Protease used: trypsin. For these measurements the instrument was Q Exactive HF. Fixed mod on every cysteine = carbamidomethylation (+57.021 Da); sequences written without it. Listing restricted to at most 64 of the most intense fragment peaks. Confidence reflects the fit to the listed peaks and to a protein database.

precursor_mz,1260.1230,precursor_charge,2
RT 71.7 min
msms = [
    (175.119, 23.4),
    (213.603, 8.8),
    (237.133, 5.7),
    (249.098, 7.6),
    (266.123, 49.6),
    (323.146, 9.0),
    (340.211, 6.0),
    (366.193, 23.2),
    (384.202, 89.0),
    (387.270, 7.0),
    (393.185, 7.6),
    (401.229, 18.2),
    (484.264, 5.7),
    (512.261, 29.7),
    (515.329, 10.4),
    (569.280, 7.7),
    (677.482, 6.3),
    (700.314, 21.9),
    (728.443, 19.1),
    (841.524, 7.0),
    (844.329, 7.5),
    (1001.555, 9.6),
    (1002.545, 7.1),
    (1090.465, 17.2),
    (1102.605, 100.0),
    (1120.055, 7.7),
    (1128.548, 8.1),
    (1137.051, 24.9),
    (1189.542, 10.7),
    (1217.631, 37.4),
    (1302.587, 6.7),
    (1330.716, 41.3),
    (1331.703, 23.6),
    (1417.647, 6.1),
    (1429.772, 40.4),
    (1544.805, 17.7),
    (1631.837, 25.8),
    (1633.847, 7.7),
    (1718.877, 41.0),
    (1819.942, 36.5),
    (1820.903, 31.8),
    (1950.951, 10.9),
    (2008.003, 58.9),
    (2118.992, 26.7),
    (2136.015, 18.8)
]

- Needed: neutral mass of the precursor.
  Neutral mass: 2518.231 Da; formula: (m/z − 1.00728) × 2.

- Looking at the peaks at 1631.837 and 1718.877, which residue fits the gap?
  Gap of 87.040 observed, consistent with residue mass 87.032 for serine (S).

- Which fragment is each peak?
  175.12 (y_1 +R), 387.27 (y_3 +LV), 515.33 (y_4 +Q), 728.44 (y_6 +NV), 841.52 (y_7 +L), 1001.56 (y_8 +C), 1102.61 (y_9 +T), 1217.63 (y_10 +D), 1330.72 (y_11 +L), 1429.77 (y_12 +V), 1544.81 (y_13 +D), 1631.84 (y_14 +S), 1718.88 (y_15 +S), 1819.94 (y_16 +T), 1950.95 (y_17 +M), 2008.00 (y_18 +G), 2136.02 (y_19 +Q), 1137.05 (y_20^2+ +H), 384.20 (b_3 +FVH), 512.26 (b_4 +Q), 569.28 (b_5 +G), 700.31 (b_6 +M), 1090.47 (b_10), 1189.54 (b_11 +V), 1417.65 (b_13 +LD), 2118.99 (y_19-NH3), 1128.55 (y_20-NH3^2+), 366.19 (b_3-H2O), 484.26 (a_4), 237.13 (int(VH)), 266.12 (int(HQ)), 323.15 (int(HQG))

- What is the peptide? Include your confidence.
  1) FVHQGMTSSDVLDTCLNVQLVR [99%]

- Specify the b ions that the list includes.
  b3, b4, b5, b6, b10, b11 and b13.

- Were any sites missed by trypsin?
  None.

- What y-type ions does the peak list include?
  y1, y3, y4, y6, y7, y8, y9, y10, y11, y12, y13, y14, y15, y16, y17, y18, y19 and y20.